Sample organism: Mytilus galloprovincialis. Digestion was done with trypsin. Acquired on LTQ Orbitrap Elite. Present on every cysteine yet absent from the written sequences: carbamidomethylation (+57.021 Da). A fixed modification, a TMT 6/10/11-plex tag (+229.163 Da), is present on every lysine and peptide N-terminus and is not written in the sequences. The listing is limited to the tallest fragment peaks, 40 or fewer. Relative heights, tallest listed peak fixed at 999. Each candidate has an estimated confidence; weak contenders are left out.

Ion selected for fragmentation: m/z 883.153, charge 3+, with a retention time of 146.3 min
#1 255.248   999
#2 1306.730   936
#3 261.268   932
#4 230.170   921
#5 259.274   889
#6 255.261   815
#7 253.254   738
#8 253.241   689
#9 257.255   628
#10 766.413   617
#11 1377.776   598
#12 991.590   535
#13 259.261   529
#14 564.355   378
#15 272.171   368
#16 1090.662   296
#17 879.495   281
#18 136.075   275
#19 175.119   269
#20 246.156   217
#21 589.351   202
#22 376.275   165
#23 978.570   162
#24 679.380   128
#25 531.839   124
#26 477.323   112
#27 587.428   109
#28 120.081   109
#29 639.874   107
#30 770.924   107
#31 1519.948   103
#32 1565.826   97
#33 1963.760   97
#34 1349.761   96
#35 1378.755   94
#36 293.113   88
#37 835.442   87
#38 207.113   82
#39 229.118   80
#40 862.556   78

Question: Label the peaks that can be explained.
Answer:
| m/z | ion |
|---|---|
| 376.275 | y1 |
| 477.323 | y2 |
| 564.355 | y3 |
| 679.380 | y4 |
| 766.413 | y5 |
| 879.495 | y6 |
| 978.570 | y7 |
| 587.428 | b1 |
| 862.556 | b3 |
| 991.590 | b4 |
| 1090.662 | b5 |
| 589.351 | b6^2+ |
| 1306.730 | b7 |
| 1377.776 | b8 |
| 770.924 | b9^2+ |
| 835.442 | b10^2+ |
| 120.081 | imm F |
| 136.075 | imm Y |
| 230.170 | cleaved tag |

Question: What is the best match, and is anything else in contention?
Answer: KFQEVSEAYEVLSDSTK, 0.99

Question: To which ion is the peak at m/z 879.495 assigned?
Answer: m/z 879.495: y6, the last 6 residues (LSDSTK), charge 1+.

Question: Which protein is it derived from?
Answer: DnaJ homolog subfamily A member 3 (MGAL_10B015214, A0A8B6CJH6), residues 119 to 135.